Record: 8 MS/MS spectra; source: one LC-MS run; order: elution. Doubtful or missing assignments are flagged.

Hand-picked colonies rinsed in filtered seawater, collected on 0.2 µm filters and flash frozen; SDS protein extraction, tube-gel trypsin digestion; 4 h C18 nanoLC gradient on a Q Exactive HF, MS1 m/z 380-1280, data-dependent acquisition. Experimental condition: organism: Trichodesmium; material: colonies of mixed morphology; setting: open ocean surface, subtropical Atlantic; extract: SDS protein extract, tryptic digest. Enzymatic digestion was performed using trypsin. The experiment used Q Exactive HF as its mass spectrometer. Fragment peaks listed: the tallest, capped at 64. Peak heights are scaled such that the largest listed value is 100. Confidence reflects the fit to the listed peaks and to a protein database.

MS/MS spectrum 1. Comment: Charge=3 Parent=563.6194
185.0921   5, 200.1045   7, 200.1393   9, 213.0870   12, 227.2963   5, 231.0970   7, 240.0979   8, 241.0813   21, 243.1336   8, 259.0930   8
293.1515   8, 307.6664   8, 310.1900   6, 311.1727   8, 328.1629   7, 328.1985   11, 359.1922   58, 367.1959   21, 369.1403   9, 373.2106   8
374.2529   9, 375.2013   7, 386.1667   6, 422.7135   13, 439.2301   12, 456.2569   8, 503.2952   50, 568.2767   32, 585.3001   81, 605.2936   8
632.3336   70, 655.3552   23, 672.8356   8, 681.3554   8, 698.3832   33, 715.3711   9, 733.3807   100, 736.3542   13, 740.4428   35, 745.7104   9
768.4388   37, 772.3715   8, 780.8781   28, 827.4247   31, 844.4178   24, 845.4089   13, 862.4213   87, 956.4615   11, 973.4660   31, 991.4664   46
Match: KAQQELEEAED(+14.02)RTK
How sure: 35%
Other possibilities: KAQQELEEAEDR(+14.02)TK, 25%; KAQQELEEAE(+14.02)DRTK, 25%
The doubt is over which residue is modified.
Peak labels (first sequence): y6 (733.3807); y6²⁺ (367.1959); y7 (862.4213); y8 (991.4664); y13²⁺ (780.8781); b2 (200.1393); b3 (328.1985); b4 (456.2569); b5 (585.3001); b5²⁺ (293.1515); b6 (698.3832); b7 (827.4247); b8 (956.4615); y6-H2O (715.3711); y7-H2O (844.4178); y7-NH3 (845.4089); y7-H2O²⁺ (422.7135); y8-H2O (973.4660); y12-H2O²⁺ (736.3542); y13-NH3²⁺ (772.3715); b3-H2O (310.1900); b3-NH3 (311.1727); b4-NH3 (439.2301); b5-NH3 (568.2767); b6-NH3 (681.3554); int(AQ) (200.1045); int(EE-CO) (231.0970); int(EE-H2O) (241.0813); int(EL) (243.1336); int(EE) (259.0930); int(AQQ) (328.1629); int(QQE) (386.1667)

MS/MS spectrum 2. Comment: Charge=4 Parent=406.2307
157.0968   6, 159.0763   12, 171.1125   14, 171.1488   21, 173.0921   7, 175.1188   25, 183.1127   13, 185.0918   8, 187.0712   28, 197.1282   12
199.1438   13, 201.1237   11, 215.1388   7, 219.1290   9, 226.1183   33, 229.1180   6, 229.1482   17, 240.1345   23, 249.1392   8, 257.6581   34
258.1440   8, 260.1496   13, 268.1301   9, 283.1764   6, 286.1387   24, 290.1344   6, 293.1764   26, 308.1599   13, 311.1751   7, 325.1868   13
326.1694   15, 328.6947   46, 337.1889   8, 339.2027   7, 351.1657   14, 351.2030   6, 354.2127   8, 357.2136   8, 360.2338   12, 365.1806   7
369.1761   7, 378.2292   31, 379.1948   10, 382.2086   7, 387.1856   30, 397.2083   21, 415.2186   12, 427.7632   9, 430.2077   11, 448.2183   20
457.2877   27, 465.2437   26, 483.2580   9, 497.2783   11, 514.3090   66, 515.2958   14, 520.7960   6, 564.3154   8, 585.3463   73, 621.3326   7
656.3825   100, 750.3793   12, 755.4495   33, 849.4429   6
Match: unknown

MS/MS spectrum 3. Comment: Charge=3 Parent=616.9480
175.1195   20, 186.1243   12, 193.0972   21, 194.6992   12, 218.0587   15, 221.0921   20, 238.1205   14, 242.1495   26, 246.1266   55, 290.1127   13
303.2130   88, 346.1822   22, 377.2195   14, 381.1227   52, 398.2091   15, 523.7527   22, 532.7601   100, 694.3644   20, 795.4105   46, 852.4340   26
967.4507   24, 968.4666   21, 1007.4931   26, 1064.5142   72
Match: YGC(+57.02)IAGYPDGTYK(+57.02)GNR
How sure: 65%
Other possibilities: YGC(+57.02)IAGYPD(+57.02)GTYKGNR, 10%
The doubt is over which residue is modified.
Peak labels (first sequence): y1 (175.1195); y3 (346.1822); y5 (694.3644); y6 (795.4105); y6²⁺ (398.2091); y7 (852.4340); y8 (967.4507); y9 (1064.5142); y9²⁺ (532.7601); b2 (221.0921); b3 (381.1227); y9-H2O²⁺ (523.7527); a2 (193.0972); int(GC(+57.02)) (218.0587); int(IAG) (242.1495)

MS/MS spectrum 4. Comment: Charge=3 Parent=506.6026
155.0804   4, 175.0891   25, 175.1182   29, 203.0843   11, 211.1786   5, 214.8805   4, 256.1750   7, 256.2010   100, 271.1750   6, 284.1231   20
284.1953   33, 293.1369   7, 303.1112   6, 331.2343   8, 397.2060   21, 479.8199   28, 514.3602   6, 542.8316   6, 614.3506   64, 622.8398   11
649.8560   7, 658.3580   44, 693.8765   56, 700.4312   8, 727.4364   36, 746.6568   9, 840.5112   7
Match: unidentified

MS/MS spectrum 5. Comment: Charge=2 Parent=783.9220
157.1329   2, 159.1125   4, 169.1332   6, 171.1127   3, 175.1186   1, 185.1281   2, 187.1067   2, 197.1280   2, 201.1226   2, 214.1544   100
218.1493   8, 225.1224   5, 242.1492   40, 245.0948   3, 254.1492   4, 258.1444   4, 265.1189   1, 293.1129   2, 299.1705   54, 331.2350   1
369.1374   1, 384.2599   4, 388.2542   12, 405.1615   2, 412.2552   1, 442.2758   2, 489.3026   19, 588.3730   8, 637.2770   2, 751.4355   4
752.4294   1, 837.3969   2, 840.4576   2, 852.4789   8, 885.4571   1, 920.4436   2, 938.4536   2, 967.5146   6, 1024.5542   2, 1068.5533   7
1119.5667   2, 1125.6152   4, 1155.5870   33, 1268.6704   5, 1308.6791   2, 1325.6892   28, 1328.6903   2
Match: (+57.02)-ALGISTDTYVTGLAK
How sure: 70%
Peak labels: y2 (218.1493); y3 (331.2350); y4 (388.2542); y5 (489.3026); y6 (588.3730); y7 (751.4355); y8 (852.4789); y9 (967.5146); y10 (1068.5533); y11 (1155.5870); y12 (1268.6704); y13 (1325.6892); b2 (242.1492); b3 (299.1705); b4 (412.2552); y2-NH3 (201.1226); a2 (214.1544); a4 (384.2599); int(LA-CO) (157.1329); int(LG) (171.1127); int(LA) (185.1281); int(GIS) (258.1444); int(TY) (265.1189); int(STDT) (405.1615)

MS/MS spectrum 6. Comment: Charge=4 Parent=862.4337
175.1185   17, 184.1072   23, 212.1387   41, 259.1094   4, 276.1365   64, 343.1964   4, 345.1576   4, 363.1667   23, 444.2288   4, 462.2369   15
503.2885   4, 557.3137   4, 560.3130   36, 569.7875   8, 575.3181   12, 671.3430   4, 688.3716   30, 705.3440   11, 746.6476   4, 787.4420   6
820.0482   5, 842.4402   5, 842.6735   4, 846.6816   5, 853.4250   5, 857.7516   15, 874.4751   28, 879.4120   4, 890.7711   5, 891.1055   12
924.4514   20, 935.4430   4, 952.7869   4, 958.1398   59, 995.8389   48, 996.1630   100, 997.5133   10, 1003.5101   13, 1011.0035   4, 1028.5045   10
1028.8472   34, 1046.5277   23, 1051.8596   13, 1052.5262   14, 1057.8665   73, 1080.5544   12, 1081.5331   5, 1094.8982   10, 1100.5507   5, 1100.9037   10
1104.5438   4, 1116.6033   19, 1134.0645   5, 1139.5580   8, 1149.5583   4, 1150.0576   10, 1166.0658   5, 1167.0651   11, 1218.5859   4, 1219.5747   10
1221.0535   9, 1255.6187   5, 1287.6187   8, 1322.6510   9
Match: M(+15.99)KSVITTVVTAADAAGRFPSSSDLESVQGSIQR with a sodium ion in place of a proton (+21.982 Da) (unlocalised)
How sure: 90%
Peak labels: y1 (175.1185); y4 (503.2885); y5 (560.3130); y6 (688.3716); y7 (787.4420); y8 (874.4751); y9 (1003.5101); y10 (1116.6033); y19²⁺ (1011.0035); y20²⁺ (1046.5277); y25³⁺ (857.7516); y26³⁺ (890.7711); y27³⁺ (924.4514); y28³⁺ (958.1398); y29³⁺ (995.8389); y30³⁺ (1028.8472); y31³⁺ (1057.8665); y32³⁺ (1100.5507); b2 (276.1365); b3 (363.1667); b4 (462.2369); b5 (575.3181); b23²⁺ (1166.0658); y6-NH3 (671.3430); b2-CH4SO (212.1387); b2-NH3 (259.1094); b3-H2O (345.1576); b4-H2O (444.2288); b5-H2O (557.3137); b14-NH3²⁺ (705.3440); int(VTAA) (343.1964); y26³⁺+i (891.1055)

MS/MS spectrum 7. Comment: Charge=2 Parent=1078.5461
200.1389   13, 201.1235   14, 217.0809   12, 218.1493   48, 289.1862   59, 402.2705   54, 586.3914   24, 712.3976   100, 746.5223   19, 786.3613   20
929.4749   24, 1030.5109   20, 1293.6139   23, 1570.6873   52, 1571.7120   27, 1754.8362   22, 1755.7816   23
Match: unidentified

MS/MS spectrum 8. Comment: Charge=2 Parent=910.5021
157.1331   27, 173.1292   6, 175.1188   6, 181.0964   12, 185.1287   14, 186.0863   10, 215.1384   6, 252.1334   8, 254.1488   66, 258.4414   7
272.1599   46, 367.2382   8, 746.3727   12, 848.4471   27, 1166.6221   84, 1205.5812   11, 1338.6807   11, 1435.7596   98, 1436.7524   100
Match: ALSLPTAPYVEALTFAR
How sure: 85%
Peak labels: y1 (175.1188); y10 (1166.6221); y13 (1435.7596); b2 (185.1287); b3 (272.1599); b3-H2O (254.1488); b4-H2O (367.2382); a2 (157.1331); int(LT) (215.1384); y13+i (1436.7524)